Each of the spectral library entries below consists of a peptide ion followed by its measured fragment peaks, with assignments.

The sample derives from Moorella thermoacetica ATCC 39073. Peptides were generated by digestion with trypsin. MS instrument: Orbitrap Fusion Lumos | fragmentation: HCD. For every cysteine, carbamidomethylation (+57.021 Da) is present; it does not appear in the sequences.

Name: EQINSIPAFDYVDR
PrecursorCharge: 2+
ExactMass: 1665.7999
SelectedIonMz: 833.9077
m_z: [129.066, 129.103, 136.076, 147.113, 175.119, 178.247, 187.145, 199.181, 202.082, 215.103, 215.139, 227.175, 228.134, 240.098, 258.109, 267.109, 297.156, 298.139, 312.155, 315.167, 316.150, 318.112, 325.189, 330.169, 353.181, 371.191, 380.193, 383.231, 401.243, 411.224, 427.163, 429.236, 431.191, 443.253, 493.275, 510.760, 536.248, 537.237, 542.320, 552.277, 554.256, 560.296, 639.239, 667.302, 849.385, 936.960, 947.494, 948.496, 965.428, 982.463, 1011.496, 1012.491, 1037.481, 1060.581, 1061.584, 1095.549, 1124.567, 1125.583, 1138.531, 1182.583, 1237.613, 1238.646, 1296.621, 1409.709]
int: [83, 43, 54, 53, 333, 117, 45, 60, 55, 65, 89, 42, 59, 176, 235, 44, 93, 156, 81, 64, 184, 97, 60, 58, 66, 44, 146, 49, 55, 105, 37, 95, 57, 50, 59, 38, 93, 42, 37, 188, 75, 40, 99, 40, 56, 46, 114, 135, 46, 1000, 111, 124, 60, 83, 118, 85, 49, 91, 129, 100, 57, 37, 141, 76]
annotation: [null, null, "imm. Y", null, "y1", null, null, null, "int NS", null, null, null, "int IN", "b2-H2O", "b2", null, "int INS-H2O", null, null, "int INS", null, null, null, null, "b3-H2O", "b3", null, null, null, null, null, null, "int PAFD", null, null, null, null, null, null, "y4", "b5-H2O", null, null, "y5", null, null, null, null, "y8-NH3", "y8", null, null, null, null, null, "y9", null, null, null, "y10", null, null, "y11", "y12"]
Conf.: 99%